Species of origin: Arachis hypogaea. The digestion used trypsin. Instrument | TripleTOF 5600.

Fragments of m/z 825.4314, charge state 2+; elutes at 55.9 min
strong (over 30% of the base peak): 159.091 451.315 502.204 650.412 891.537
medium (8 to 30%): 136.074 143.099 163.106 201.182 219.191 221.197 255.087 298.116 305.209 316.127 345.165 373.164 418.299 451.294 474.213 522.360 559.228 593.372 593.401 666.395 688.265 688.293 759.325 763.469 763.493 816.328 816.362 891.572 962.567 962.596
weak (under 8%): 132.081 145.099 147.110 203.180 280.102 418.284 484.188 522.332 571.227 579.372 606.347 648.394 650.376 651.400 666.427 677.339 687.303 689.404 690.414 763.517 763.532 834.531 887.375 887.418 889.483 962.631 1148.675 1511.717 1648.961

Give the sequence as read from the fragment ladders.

The neutral mass calculated from the precursor m/z 825.4314 and charge 2+ is 1648.848 Da.

y ladder, read from the C-terminal end, beginning with water plus a proton (19.018):
y1 451.315: +432.297 = K(+304.21)
y2 522.360: +71.045 = A
y3 593.401: +71.041 = A
y4 650.412: +57.011 = G
y5 763.493: +113.081 = L/I
y6 834.531: +71.038 = A
y7 891.572: +57.041 = G
y8 962.596: +71.024 = A
y9 1148.675: +186.079 = W
Delta mass, final y ion to intact peptide (MH+): 501.18 = a gap, left open

The b series goes from the N-terminus, and its starting value is a proton (1.007):
b2 316.127: +315.120 = a gap (could be E + W, in either order)
b3 502.204: +186.077 = W
b4 688.293: +186.089 = W
b5 759.325: +71.032 = A
b6 816.362: +57.037 = G

That gives [315.120 Da]WWAGALGAAK(+304.21); these steps do not settle the rest. Leu and Ile weigh the same, so both are written L.

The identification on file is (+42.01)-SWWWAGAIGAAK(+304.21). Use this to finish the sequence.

The gap of 315.120 is (+42.01)-SW, calculated 315.122.
The whole peptide comes to 1648.867 Da, against 1648.848 measured.

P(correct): 99%
Labelled peaks: 159.091 [imm(W)]; 650.412 [y4]; 502.204 [b3]; 451.315 [y1]; 763.493 [y5]; 298.116 [b2-H2O]; 688.293 [b4]; 962.596 [y8]; 474.213 [a3]; 316.127 [b2]; 522.360 [y2]; 891.572 [y7]; 759.325 [b5]; 816.362 [b6]; 373.164 [int(WW)]; 593.401 [y3]; 834.531 [y6]; 887.375 [b7]; 1148.675 [y9]